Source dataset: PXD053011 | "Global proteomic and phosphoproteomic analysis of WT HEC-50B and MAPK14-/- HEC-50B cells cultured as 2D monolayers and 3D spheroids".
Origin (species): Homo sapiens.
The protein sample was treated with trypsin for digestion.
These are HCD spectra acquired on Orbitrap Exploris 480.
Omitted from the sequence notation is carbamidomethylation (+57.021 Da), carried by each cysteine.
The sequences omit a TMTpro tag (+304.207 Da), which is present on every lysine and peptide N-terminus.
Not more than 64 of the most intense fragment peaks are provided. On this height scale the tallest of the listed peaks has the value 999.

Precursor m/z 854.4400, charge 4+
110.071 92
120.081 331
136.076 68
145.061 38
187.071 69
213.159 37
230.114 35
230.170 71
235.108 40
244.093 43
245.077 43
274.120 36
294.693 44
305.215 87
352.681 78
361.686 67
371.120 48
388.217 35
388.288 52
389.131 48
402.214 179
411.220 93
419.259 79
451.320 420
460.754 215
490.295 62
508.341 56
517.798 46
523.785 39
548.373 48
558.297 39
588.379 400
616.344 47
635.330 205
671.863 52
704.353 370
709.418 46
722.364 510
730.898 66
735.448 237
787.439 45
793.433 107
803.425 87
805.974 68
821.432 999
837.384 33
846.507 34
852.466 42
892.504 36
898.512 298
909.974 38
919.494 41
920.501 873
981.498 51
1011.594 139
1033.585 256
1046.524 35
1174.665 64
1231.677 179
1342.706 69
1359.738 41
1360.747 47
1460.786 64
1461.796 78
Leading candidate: NTDSVVIFSGEGSDELTQGYIYFHK
P(correct): 0.99
Other possibilities: none close
Mods: only the fixed ones; Chemical formula: C142[13C]14H234N32[15N]4O49; Monoisotopic mass: 3413.7276 Da; Error: +1.0 ppm; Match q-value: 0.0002; Protein: Asparagine synthetase [glutamine-hydrolyzing] (ASNS, P08243); Position in protein: 355-379; Organism: Homo sapiens; Measured neutral mass: 3413.731 Da
Assignments: 451.32 -> y1; 588.38 -> y2; 294.69 -> y2^2; 735.45 -> y3; 898.51 -> y4; 1011.59 -> y5; 1174.67 -> y6; 1231.68 -> y7; 616.34 -> y7^2; 1359.74 -> y8; 1460.79 -> y9; 730.90 -> y9^2; 787.44 -> y10^2; 981.50 -> y14^2; 419.26 -> b1; 635.33 -> b3; 722.36 -> b4; 821.43 -> b5; 920.50 -> b6; 1033.59 -> b7; 1342.71 -> y8-17; 671.86 -> y8-17^2; 704.35 -> b4-18; 803.43 -> b5-18; 793.43 -> a5; 892.50 -> a6; 145.06 -> int(SG); 187.07 -> int(GE); 213.16 -> int(VI); 230.11 -> int(TQ); 235.11 -> int(FS); 244.09 -> int(GEG); 245.08 -> int(DE); 389.13 -> int(EGSD); 110.07 -> Imm-H; 120.08 -> Imm-F; 136.08 -> Imm-Y; 305.22 -> intact tag; 1360.75 -> y8+i; 1461.80 -> y9+i